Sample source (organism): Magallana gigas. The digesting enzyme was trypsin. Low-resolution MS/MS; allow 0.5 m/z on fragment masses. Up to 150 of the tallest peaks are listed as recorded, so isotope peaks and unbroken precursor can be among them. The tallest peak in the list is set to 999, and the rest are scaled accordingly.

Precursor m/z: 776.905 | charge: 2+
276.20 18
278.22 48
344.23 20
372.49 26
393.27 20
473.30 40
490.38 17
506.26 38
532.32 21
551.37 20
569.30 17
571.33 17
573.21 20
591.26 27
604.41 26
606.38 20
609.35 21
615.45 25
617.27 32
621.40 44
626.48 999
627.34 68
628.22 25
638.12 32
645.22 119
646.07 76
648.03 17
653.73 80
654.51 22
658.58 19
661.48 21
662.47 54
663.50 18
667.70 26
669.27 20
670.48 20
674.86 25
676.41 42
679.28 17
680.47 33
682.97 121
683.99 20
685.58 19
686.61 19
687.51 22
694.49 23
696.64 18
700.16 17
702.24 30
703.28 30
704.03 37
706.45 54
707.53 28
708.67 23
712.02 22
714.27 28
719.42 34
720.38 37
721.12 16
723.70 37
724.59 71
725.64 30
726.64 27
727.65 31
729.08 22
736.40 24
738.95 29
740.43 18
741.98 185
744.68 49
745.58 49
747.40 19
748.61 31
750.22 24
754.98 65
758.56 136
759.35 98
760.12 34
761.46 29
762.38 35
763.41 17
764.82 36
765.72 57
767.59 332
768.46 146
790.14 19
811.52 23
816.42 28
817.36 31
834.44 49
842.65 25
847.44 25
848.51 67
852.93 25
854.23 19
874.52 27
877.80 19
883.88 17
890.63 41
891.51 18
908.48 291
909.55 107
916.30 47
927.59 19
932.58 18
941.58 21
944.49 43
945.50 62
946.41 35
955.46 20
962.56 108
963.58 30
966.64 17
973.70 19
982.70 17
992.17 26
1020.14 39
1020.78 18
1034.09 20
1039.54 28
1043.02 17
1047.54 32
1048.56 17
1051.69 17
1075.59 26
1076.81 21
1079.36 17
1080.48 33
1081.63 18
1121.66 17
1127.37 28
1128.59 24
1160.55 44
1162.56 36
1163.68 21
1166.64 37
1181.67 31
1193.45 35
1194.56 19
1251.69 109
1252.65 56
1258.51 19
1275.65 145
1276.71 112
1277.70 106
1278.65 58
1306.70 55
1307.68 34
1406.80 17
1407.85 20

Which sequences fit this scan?
FKDSIQQSLLDMK - 0.99

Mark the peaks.
278.22: y2; 393.27: y3; 506.26: y4; 706.45: y6; 834.44: y7; 962.56: y8; 1075.59: y9; 591.26: b5; 719.42: b6; 847.44: b7; 1047.54: b9; 1160.55: b10; 1275.65: b11; 944.49: y8-H2O; 945.50: y8-NH3; 767.59: p-H2O++; 707.53: y6 13C; 946.41: y8-NH3 13C; 963.58: y8 13C; 1048.56: b9 13C; 1276.71: b11 13C